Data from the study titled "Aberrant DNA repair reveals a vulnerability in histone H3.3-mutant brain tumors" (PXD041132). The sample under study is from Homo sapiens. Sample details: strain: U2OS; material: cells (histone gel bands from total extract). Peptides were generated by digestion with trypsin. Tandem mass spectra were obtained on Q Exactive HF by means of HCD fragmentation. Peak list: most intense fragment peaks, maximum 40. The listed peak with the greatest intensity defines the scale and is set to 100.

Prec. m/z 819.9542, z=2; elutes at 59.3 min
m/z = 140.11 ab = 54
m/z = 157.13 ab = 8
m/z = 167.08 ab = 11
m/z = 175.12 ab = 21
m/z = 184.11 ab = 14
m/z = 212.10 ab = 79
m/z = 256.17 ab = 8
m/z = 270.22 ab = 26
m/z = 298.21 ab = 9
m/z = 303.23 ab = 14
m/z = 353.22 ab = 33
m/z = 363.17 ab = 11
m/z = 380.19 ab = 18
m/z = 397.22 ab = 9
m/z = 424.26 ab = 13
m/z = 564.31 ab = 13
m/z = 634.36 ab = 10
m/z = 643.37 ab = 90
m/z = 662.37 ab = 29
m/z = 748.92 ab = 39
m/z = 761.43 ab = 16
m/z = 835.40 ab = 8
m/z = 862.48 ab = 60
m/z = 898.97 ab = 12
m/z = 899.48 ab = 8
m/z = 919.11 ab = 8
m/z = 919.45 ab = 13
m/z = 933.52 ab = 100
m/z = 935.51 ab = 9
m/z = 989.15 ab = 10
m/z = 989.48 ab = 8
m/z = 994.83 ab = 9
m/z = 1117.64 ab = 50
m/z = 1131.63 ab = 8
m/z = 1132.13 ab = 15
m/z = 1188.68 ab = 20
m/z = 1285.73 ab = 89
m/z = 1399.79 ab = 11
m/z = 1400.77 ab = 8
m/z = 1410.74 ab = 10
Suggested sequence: AAPNPAK[+56.0262]ATVTAMIAR
P(correct): 90%
Mass error: +0.9 ppm
Share of listed intensity explained: 74%
Bond coverage: 10 of 15
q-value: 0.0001
Protein: Double-stranded RNA-binding protein Staufen homolog 1 (STAU1, O95793)
Organism: Homo sapiens
Observed mass: 1637.894 Da
Annotated peaks: 933.52 is y9, 643.37 is y12(2+), 1285.73 is y12, 212.10 is internal PN, 862.48 is y8, 1117.64 is y10, 748.92 is y14(2+), 353.22 is internal PAK[+56.0262], 662.37 is y6, 175.12 is y1, 1188.68 is y11, 380.19 is internal APNP, 761.43 is y7, 184.11 is internal PN-28, 564.31 is internal PNPAK[+56.0262], 424.26 is internal PAK[+56.0262]A, 1399.79 is y13, 634.36 is y12-18(2+), 1131.63 is b12-18, 256.17 is internal AK[+56.0262]